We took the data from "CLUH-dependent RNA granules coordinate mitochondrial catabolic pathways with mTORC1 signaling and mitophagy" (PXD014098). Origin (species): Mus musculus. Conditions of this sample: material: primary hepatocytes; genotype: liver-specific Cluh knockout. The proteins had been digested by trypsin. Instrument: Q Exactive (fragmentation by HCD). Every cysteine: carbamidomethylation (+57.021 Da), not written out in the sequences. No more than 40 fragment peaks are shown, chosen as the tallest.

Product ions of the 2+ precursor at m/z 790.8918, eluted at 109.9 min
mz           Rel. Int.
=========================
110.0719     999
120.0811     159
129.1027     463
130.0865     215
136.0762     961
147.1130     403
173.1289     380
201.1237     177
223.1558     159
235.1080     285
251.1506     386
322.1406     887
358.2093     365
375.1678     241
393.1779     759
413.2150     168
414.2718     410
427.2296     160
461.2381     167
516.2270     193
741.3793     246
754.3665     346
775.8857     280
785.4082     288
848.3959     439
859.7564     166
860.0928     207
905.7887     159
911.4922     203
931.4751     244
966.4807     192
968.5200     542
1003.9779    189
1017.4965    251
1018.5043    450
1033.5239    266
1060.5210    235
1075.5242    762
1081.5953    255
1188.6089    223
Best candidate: no reliable match
Observed mass: 1579.769 Da